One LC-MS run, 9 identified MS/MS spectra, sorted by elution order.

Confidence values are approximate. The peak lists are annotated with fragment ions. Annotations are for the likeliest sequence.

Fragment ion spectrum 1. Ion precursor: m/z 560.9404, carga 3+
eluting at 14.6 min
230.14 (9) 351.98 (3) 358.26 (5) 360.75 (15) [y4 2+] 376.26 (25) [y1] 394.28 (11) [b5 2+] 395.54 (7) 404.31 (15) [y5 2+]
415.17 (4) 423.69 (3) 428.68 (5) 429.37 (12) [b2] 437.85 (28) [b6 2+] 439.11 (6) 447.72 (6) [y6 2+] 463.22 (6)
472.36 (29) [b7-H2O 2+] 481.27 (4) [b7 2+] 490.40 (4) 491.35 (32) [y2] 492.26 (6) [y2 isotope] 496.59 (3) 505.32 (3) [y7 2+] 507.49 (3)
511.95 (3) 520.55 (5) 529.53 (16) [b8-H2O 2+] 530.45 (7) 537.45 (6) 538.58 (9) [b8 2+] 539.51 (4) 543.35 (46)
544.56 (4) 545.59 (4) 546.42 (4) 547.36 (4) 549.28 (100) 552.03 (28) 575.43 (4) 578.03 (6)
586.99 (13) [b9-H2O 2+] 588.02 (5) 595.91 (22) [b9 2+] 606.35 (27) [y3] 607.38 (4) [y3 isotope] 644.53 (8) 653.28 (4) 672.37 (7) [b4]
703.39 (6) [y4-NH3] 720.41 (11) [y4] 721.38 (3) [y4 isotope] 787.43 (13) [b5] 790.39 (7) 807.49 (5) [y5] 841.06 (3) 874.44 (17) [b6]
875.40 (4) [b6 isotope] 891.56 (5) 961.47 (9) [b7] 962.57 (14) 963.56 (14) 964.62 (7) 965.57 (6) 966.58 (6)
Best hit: [+229.1629]-QAENDSSNDDK[+229.1629], 99%
Modified residues: a TMT 6/10/11-plex tag on the N-terminus and a TMT 6/10/11-plex tag on K11 | Precursor mass error: -0.6 ppm | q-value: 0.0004 | Measured neutral mass: 1679.799 Da

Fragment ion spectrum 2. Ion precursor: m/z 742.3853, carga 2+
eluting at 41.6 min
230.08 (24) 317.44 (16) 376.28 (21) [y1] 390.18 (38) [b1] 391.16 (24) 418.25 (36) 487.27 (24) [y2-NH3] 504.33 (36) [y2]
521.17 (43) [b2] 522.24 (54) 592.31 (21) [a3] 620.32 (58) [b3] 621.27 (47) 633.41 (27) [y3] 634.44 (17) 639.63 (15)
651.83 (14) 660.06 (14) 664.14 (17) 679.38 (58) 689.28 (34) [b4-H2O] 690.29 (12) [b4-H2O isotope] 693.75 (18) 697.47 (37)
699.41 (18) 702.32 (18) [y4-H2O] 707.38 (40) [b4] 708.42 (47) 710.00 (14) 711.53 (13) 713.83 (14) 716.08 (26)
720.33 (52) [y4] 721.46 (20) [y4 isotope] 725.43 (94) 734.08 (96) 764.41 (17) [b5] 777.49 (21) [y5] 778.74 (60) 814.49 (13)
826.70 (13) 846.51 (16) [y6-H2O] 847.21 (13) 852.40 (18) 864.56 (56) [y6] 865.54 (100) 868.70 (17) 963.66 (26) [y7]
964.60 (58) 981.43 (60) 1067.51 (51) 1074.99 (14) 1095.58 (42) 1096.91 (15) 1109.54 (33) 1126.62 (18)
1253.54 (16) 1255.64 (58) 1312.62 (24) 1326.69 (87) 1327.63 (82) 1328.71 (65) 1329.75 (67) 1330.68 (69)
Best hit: [+229.1629]-C[+57.0215]MVSGSEQK[+229.1629], 99%
Modified residues: a TMT 6/10/11-plex tag on the N-terminus, carbamidomethylation on C1 and a TMT 6/10/11-plex tag on K9 | Precursor mass error: -1.1 ppm | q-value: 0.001 | Measured neutral mass: 1482.756 Da

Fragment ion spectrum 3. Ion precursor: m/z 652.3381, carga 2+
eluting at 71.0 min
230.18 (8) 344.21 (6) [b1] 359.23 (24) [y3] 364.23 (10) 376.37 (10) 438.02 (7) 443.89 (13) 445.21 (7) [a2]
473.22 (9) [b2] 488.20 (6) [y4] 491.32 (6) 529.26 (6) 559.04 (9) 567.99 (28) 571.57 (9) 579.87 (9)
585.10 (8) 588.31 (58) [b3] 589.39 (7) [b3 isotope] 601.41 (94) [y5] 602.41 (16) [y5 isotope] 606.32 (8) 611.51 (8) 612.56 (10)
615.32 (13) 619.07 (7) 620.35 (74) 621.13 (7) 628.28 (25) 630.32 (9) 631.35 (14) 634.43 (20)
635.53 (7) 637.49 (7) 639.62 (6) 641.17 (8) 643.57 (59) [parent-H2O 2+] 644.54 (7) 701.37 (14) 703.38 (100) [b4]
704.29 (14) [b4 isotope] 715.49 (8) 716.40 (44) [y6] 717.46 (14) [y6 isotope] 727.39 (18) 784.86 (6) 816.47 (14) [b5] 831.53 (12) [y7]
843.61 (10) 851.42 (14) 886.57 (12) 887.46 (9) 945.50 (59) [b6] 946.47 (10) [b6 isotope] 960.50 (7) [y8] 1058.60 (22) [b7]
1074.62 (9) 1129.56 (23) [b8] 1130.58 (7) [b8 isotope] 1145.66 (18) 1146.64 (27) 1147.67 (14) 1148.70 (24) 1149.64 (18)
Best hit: [+229.1629]-NEDDLELAR, 99%
Modified residues: a TMT 6/10/11-plex tag on the N-terminus | Precursor mass error: -0.2 ppm | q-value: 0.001 | Measured neutral mass: 1302.662 Da

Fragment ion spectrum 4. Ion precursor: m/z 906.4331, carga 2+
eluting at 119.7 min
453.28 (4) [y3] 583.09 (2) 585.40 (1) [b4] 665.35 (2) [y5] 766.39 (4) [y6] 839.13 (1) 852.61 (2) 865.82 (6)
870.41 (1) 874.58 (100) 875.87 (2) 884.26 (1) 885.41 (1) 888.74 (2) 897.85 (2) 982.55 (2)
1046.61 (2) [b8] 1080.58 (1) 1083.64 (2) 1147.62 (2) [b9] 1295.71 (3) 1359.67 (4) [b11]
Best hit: [+229.1629]-GLNAM[+15.9949]ANETPDFMR, 90%
Modified residues: a TMT 6/10/11-plex tag on the N-terminus and oxidation on M5 | Precursor mass error: -1.6 ppm | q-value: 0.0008 | Measured neutral mass: 1810.852 Da

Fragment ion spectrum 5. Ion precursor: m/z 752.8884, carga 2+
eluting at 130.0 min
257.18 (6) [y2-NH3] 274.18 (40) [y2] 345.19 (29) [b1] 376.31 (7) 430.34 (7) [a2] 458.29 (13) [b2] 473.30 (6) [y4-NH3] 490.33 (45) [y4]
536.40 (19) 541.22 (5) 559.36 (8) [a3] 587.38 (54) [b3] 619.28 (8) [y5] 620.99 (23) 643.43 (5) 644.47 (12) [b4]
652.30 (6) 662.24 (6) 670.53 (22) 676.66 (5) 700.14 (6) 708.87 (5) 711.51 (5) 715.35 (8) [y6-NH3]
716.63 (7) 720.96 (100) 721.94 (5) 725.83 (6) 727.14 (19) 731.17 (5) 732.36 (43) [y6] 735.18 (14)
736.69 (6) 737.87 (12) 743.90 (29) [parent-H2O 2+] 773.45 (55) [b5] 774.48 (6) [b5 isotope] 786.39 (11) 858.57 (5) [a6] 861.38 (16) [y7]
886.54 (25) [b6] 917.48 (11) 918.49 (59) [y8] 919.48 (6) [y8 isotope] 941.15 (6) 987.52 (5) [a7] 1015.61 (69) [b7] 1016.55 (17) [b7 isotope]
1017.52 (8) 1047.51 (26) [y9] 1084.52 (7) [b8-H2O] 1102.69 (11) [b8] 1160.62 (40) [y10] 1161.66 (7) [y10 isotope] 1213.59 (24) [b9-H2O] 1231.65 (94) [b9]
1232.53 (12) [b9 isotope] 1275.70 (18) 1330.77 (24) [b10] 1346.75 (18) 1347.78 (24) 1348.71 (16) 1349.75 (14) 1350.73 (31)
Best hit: [+229.1629]-DLEGELESEVR, 99%
Modified residues: a TMT 6/10/11-plex tag on the N-terminus | Precursor mass error: +0.2 ppm | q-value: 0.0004 | Measured neutral mass: 1503.762 Da

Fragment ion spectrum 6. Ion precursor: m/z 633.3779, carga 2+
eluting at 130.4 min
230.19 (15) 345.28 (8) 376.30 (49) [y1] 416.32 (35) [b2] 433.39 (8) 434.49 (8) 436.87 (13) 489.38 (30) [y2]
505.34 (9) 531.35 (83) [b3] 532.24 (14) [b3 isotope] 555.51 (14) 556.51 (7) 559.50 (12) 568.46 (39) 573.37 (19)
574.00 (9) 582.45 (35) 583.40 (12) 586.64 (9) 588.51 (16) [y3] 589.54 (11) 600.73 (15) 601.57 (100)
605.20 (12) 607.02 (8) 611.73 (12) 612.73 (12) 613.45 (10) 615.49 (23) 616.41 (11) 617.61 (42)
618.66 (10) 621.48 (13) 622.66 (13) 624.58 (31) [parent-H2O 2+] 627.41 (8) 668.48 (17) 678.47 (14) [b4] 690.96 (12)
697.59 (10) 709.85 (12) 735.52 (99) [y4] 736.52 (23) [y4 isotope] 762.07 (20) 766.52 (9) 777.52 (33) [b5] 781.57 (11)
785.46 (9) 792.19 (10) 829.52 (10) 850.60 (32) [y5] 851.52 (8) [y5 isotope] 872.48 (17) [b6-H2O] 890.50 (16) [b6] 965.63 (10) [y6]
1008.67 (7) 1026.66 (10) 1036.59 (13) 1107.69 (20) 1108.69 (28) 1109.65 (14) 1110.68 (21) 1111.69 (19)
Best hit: [+229.1629]-ADDFVLK[+229.1629], 99%
Modified residues: a TMT 6/10/11-plex tag on the N-terminus and a TMT 6/10/11-plex tag on K7 | Precursor mass error: -1.6 ppm | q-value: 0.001 | Measured neutral mass: 1264.741 Da

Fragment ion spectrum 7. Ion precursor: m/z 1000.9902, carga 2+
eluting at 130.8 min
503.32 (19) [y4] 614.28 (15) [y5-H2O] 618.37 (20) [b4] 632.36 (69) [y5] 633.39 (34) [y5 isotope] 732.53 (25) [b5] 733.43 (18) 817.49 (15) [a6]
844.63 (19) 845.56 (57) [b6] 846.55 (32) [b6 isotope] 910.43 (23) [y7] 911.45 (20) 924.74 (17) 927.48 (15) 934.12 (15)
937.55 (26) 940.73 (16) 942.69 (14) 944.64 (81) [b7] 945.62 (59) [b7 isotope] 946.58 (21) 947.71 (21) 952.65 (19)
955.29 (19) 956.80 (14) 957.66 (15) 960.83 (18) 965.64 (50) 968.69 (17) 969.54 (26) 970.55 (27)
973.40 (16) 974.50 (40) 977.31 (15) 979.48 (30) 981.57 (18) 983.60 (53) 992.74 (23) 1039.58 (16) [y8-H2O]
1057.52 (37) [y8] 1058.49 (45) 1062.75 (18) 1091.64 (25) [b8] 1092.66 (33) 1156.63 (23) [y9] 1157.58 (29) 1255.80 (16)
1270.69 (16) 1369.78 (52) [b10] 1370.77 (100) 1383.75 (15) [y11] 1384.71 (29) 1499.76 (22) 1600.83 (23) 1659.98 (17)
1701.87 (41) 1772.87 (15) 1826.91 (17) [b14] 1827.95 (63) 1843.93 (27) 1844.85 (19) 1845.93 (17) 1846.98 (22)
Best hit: [+229.1629]-ATSENLVFYDENVDR, 99%
Modified residues: a TMT 6/10/11-plex tag on the N-terminus | Precursor mass error: -1.6 ppm | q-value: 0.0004 | Measured neutral mass: 1999.966 Da

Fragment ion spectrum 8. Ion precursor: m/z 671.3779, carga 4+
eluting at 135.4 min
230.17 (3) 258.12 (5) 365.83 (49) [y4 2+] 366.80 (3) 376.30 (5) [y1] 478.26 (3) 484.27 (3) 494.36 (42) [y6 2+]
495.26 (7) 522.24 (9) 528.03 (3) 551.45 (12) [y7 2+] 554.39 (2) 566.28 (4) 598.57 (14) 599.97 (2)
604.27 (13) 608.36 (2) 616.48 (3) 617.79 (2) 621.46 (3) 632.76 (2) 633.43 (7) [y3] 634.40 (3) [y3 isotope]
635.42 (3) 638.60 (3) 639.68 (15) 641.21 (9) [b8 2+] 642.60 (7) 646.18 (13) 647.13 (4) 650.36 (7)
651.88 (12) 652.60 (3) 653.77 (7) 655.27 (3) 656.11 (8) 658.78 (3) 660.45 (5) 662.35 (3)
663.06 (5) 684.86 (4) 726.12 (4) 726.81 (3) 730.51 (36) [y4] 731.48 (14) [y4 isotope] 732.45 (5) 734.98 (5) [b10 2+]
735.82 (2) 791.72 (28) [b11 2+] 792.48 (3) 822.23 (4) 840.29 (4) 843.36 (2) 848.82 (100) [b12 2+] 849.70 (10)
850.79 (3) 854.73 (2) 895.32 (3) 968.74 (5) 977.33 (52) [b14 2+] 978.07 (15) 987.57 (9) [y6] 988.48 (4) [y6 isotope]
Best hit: [+229.1629]-K[+229.1629]LEPSGPISTINPC[+57.0215]PPC[+57.0215]K[+229.1629], 90%
Modified residues: a TMT 6/10/11-plex tag on the N-terminus, a TMT 6/10/11-plex tag on K1, carbamidomethylation on C14, carbamidomethylation on C17 and a TMT 6/10/11-plex tag on K18 | Precursor mass error: -1.1 ppm | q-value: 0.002 | Measured neutral mass: 2681.482 Da

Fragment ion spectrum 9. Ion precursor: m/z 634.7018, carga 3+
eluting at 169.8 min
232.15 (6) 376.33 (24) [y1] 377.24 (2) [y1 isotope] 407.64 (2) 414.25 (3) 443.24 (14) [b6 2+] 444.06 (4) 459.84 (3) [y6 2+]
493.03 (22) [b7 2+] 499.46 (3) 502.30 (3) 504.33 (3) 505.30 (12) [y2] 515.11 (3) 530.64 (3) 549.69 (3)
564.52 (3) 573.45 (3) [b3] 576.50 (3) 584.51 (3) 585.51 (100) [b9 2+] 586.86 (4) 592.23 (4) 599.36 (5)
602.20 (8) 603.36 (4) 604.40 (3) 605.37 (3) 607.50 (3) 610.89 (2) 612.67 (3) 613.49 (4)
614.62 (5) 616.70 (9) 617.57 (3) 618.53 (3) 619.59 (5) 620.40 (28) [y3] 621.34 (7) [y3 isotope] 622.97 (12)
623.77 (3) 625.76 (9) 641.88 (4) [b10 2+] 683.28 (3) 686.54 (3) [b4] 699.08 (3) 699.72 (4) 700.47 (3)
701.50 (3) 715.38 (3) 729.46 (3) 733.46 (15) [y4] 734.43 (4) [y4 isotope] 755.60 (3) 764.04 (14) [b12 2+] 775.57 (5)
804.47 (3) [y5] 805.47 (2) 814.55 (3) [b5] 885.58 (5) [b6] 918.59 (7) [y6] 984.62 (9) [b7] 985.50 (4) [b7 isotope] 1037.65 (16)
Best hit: [+229.1629]-TIEIQAVNALDEK[+229.1629], 99%
Modified residues: a TMT 6/10/11-plex tag on the N-terminus and a TMT 6/10/11-plex tag on K13 | Precursor mass error: -2.1 ppm | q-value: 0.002 | Measured neutral mass: 1901.084 Da

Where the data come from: Species of origin: Mus musculus. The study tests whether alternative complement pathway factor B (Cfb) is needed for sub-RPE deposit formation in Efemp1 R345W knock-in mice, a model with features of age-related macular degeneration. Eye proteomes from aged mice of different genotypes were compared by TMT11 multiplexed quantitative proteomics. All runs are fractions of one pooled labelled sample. Digestion protease: trypsin. Acquired on Orbitrap Fusion Lumos with CID. The fragment scans are low resolution (about ±0.5 m/z).